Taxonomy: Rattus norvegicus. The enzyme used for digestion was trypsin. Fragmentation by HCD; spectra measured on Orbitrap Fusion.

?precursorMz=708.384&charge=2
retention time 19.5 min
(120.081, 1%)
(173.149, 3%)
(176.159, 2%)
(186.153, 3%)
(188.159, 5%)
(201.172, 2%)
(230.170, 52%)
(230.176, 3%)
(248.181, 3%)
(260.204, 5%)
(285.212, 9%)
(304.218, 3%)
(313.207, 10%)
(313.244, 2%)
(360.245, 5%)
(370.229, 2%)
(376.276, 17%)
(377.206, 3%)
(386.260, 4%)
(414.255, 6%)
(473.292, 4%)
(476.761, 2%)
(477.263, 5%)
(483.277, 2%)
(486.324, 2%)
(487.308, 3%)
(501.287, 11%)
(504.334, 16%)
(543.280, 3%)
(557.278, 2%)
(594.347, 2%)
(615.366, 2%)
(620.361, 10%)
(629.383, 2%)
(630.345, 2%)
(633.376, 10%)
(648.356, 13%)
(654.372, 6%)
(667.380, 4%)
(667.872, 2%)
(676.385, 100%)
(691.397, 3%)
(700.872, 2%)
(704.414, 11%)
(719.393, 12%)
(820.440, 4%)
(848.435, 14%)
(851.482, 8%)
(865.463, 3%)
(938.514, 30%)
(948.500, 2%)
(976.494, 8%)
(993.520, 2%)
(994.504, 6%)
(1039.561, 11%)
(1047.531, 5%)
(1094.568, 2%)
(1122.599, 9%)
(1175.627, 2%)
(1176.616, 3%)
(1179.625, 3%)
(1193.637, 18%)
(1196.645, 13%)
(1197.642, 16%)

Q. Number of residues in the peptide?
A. 8 residues.

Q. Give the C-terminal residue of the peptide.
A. The residue is lysine (K).

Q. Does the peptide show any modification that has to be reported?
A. Yes. Modification list: a TMT 6/10/11-plex tag on the N-terminus, oxidation on M1 and a TMT 6/10/11-plex tag on K8.

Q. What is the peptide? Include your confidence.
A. (+229.16)-M(+15.99)TSFAEQK(+229.16), probability 0.99

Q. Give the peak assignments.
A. y1 376.276, y2 504.334, y3 633.376, y4 704.414, y5 851.482, y6 938.514, y7 1039.561, b1 377.206, y2-H2O 486.324, y2-NH3 487.308, y3-H2O 615.366, b2-CH4SO 414.255, b3-CH4SO 501.287, b4-CH4SO 648.356, b5-CH4SO 719.393, b6-CH4SO 848.435, b7-CH4SO 976.494, parent-CH4SO²⁺ 676.385, imm(F) 120.081, whole tag 230.170

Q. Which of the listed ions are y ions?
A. y1, y2, y3, y4, y5, y6 and y7.

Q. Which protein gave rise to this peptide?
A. Calmodulin-regulated spectrin-associated protein 2 (Camsap2, D4AEC2), residues 680 to 687.

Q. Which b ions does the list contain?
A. b1.